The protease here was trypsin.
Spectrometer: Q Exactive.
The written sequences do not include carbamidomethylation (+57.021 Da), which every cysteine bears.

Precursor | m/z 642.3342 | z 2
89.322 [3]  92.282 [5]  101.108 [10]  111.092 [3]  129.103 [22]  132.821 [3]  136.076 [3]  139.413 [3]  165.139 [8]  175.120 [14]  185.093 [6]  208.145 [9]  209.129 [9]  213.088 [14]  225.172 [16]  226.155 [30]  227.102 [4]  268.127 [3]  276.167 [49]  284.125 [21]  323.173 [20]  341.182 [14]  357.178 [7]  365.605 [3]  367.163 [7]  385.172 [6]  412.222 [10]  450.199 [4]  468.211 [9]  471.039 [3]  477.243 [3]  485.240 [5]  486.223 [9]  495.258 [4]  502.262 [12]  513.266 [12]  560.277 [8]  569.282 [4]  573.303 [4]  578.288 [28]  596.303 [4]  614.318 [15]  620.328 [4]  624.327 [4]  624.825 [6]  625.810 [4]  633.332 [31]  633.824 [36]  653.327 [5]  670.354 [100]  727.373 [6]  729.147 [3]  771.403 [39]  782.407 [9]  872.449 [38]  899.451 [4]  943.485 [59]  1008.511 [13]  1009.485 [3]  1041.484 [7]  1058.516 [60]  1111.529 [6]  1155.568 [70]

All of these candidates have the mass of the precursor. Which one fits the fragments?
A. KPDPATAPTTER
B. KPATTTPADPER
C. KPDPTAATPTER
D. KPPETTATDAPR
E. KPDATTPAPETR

Candidate E: KPDATTPAPETR. b and y ion matches: 7 for A, 5 for B, 9 for C, 5 for D and 18 for E.

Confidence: 99%
Fragment assignments:
* 175.12 = y_1
* 276.17 = y_2
* 502.26 = y_4
* 573.30 = y_5
* 670.35 = y_6
* 771.40 = y_7
* 872.45 = y_8
* 943.49 = y_9
* 1058.52 = y_10
* 1155.57 = y_11
* 578.29 = y_11++
* 226.16 = b_2
* 341.18 = b_3
* 412.22 = b_4
* 513.27 = b_5
* 614.32 = b_6
* 782.41 = b_8
* 1008.51 = b_10
* 485.24 = y_4-NH3
* 653.33 = y_6-NH3
* 1041.48 = y_10-NH3
* 569.28 = y_11-H2O++
* 208.15 = b_2-H2O
* 209.13 = b_2-NH3
* 323.17 = b_3-H2O
* 495.26 = b_5-H2O
* 596.30 = b_6-H2O
* 101.11 = a_1
* 633.33 = precursor-H2O++
* 633.82 = precursor-NH3++
* 185.09 = int. PD-CO
* 213.09 = int. PD
* 227.10 = int. PE
* 284.13 = int. PDA
* 385.17 = int. PDAT
* 486.22 = int. PDATT